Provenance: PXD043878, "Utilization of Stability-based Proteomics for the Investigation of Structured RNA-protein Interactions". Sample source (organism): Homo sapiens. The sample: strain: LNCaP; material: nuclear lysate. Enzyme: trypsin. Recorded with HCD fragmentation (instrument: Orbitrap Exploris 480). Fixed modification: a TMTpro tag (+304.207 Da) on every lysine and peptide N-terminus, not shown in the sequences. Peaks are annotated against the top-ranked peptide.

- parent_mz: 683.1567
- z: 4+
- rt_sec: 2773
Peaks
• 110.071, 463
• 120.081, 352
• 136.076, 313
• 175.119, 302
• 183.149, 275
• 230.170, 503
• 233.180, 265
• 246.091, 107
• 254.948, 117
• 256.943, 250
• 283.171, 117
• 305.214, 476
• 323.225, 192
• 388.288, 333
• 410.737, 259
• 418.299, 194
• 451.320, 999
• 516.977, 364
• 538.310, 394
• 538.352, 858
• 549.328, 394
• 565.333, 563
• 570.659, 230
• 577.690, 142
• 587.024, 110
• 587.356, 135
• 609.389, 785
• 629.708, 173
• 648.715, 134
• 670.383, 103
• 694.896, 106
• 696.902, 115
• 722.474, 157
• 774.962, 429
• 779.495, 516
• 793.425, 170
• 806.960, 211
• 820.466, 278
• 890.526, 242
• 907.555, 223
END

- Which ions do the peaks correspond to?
  451.320 y1, 538.352 y2, 609.389 y3, 779.495 y5, 305.214 whole tag, 538.310 b8^3, 820.466 b4, 410.737 b4^2, 890.526 y6-NH3, 570.659 b9^3, 907.555 y6, 806.960 b8^2, 722.474 y4

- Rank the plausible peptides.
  {"RMLDM[Oxidation]KVNPIQGLASK": "99%"}